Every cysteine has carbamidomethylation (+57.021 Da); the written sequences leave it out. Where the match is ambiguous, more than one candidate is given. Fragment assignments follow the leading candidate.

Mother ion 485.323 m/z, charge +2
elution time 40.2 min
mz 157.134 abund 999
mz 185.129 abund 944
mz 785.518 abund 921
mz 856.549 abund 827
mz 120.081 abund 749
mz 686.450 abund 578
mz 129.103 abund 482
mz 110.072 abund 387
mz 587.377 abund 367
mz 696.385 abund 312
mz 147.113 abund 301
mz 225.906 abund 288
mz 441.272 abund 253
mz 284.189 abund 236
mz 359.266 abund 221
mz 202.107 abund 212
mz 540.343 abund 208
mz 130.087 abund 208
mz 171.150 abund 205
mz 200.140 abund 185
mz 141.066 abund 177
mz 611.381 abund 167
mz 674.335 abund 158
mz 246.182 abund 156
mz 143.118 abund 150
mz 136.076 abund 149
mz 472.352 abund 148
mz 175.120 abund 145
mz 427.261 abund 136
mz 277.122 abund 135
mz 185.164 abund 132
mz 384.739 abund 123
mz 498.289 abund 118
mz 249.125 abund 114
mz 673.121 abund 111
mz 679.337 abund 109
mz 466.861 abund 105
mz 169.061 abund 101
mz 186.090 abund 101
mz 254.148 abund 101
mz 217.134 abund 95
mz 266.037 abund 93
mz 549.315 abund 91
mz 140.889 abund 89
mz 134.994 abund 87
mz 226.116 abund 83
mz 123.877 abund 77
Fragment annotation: 147.113 [y1] | 246.182 [y2] | 359.266 [y3] | 472.352 [y4] | 587.377 [y5] | 686.450 [y6] | 785.518 [y7] | 856.549 [y8] | 185.129 [b2] | 498.289 [b5] | 611.381 [b6] | 129.103 [y1-H2O] | 130.087 [y1-NH3] | 157.134 [a2] | 441.272 [int. VDIL]
Peptide: IAVVDILVK - 0.99
Molecular formula: C46H84N10O12; Monoisotopic mass: 968.6270 Da; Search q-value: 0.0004

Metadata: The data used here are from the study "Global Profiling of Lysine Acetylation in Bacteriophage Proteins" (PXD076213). Proteins were cut into peptides with trypsin. Acquired on Q Exactive HF with HCD.